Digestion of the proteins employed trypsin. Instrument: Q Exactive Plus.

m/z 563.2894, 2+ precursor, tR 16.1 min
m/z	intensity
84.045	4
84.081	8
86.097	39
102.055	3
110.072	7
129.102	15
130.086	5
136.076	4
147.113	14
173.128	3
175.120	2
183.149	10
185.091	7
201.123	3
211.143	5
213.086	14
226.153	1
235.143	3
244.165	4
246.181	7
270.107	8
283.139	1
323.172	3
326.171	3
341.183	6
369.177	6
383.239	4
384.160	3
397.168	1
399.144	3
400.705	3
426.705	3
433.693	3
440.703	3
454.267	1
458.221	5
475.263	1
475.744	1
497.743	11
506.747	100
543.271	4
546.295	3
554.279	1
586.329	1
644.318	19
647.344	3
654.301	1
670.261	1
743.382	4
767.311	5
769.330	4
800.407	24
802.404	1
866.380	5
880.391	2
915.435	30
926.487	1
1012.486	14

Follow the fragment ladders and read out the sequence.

For precursor m/z 563.2894 and charge 2+: neutral mass 1124.564 Da.

Beginning at water plus a proton (19.018), read the y ions from the C-terminus:
y1 147.113: +128.095 = K
y2 246.181: +99.068 = V
y3 383.239: +137.058 = H
y4 543.271: +160.032 = C(+57.02)
y5 644.318: +101.047 = T
y6 743.382: +99.064 = V
y7 800.407: +57.025 = G
y8 915.435: +115.028 = D
y9 1012.486: +97.051 = P
What is left from the last y ion to MH+: 113.09 = L/I

The b ions, taken from the N-terminus, build up from a proton (1.007):
b2 211.143: +210.136 = a mass that would fit L/I + P
b3 326.171: +115.028 = D
b? 880.391: +554.220 = a gap, left open
MH+ less water exceeds the last b ion by 227.17, corresponding to a mass that would fit K + V

Record: peptide IPDGVTC[Carbamidomethyl]HVK, matched; mass 1124.565 Da, calculated. The masses do not tell L from I, so that choice is not read from the ladders.

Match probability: 99%
Fragment assignments: {"147.113": "y1", "246.181": "y2", "383.239": "y3", "543.271": "y4", "644.318": "y5", "743.382": "y6", "800.407": "y7", "400.705": "y7(2+)", "915.435": "y8", "458.221": "y8(2+)", "1012.486": "y9", "506.747": "y9(2+)", "211.143": "b2", "326.171": "b3", "880.391": "b8", "440.703": "b8(2+)", "129.102": "y1-18", "130.086": "y1-17", "497.743": "y9-18(2+)", "183.149": "a2", "554.279": "prec-18(2+)", "173.128": "int. VT-28", "185.091": "int. PD-28", "201.123": "int. VT", "213.086": "int. PD", "270.107": "int. PDG", "369.177": "int. PDGV", "399.144": "int. TC[Carbamidomethyl]H", "84.081": "imm. K-17", "86.097": "imm. L/I", "110.072": "imm. H"}